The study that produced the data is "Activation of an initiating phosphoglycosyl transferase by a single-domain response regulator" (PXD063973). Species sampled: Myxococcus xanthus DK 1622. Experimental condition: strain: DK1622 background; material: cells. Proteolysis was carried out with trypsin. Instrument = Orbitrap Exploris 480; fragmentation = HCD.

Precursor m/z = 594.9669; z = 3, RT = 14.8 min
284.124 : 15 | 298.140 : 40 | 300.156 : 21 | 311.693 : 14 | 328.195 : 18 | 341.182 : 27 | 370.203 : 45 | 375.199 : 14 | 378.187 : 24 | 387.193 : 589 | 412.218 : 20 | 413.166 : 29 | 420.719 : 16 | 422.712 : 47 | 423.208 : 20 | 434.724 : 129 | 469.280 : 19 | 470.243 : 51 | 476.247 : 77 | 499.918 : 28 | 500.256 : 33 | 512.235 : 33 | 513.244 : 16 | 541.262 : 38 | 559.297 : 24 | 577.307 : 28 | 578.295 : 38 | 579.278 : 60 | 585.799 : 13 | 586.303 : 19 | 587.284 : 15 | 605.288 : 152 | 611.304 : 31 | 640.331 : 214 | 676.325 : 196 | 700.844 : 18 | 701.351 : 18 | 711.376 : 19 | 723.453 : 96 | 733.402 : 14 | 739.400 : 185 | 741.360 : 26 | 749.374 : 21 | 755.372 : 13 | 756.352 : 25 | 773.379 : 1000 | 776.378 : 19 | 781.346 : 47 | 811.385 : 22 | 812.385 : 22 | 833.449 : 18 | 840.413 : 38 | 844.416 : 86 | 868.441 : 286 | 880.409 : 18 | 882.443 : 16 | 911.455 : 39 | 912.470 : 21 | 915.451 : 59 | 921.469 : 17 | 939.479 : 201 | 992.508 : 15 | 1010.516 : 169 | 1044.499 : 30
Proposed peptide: KPDAEVVEAAPAETEAR (prob. 99%)
Mods: none
Precursor error: -0.4 ppm
Explained intensity: 83%
Bonds covered: 12 of 16
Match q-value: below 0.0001
Protein: Uncharacterized protein (MXAN_4211, Q1D4N7)
Neutral mass: 1781.879 Da
Stretches of unproven order: K1-D3, E15-R17
Assignments: {"y7": 773.379, "y7(2+)": 387.193, "b8": 868.441, "b6": 640.331, "b9": 939.479, "y6": 676.325, "b7": 739.400, "b10": 1010.516, "y5": 605.288, "b8(2+)": 434.724, "y8": 844.416, "y4": 476.247, "y9": 915.451, "b9(2+)": 470.243, "y8(2+)": 422.712, "b7(2+)": 370.203, "int(PAE)": 298.140, "b5": 541.262, "int(PDAEV)": 512.235, "int(PDAEVV)": 611.304, "y10": 1044.499, "int(PDAE)": 413.166, "b3": 341.182, "y7-NH3": 756.352, "y7-H2O(2+)": 378.187, "int(AEV)": 300.156, "b4": 412.218, "b9-H2O": 921.469, "y5-H2O": 587.284, "int(PDA)": 284.124, "b10-H2O": 992.508, "y3": 375.199, "y7-H2O": 755.372}